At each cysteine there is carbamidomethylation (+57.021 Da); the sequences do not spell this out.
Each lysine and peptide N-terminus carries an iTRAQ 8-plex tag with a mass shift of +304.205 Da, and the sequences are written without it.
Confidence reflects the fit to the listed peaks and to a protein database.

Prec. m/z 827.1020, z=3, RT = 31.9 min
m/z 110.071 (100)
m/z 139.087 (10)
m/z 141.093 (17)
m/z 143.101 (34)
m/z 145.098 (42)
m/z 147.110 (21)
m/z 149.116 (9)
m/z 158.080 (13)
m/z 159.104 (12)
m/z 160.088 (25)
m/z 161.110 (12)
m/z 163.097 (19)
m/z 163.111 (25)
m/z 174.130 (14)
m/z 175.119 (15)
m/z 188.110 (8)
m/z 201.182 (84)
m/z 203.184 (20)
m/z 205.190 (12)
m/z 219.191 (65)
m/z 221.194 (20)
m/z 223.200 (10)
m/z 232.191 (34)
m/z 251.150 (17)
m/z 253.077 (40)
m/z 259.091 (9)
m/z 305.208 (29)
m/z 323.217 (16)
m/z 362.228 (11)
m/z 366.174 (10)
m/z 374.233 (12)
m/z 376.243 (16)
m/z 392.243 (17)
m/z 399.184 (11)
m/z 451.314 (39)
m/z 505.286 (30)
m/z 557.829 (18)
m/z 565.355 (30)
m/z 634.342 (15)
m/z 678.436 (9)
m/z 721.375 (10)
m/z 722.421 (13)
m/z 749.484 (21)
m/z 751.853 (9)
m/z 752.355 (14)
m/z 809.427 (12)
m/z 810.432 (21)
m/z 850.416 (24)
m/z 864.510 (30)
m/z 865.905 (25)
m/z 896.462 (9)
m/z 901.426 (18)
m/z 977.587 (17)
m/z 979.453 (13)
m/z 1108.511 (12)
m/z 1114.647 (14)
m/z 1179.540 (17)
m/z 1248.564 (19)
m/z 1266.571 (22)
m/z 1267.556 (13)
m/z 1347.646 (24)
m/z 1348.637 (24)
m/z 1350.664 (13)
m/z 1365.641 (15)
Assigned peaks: immonium H at 110.071; int HLD at 366.174; b1 at 392.243; y1 at 451.314; y7(2+) at 557.829; y2 at 565.355; b4 at 634.342; y3 at 678.436; b5 at 721.375; y4 at 749.484; b12(2+) at 751.853; b12(2+) M+1 at 752.355; b6 at 850.416; y5 at 864.510; b14(2+) at 865.905; b15(2+) at 901.426; y6 at 977.587; b7 at 979.453; b8 at 1108.511; y7 at 1114.647; b9 at 1179.540; b10-H2O at 1248.564; b10 at 1266.571; b11-H2O at 1347.646; b11 at 1365.641
Potential peptides:
#1 SGGQSEEEASVHLDAINK: 99%
Molecular formula: C90[13C]14H171N29[15N]2O38 | Calculated monoisotopic mass: 2478.2812 Da | Explained intensity: 40% | Cleavages seen: 15 of 17 | Cleavage: one end was not made by the enzyme

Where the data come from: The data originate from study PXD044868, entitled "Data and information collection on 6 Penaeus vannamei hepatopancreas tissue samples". The sample comes from Penaeus vannamei. Sample conditions: material: hepatopancreas; treatment: white spot syndrome virus infection; time: 12 h post infection. The sample was digested using trypsin. The instrument was Q Exactive HF.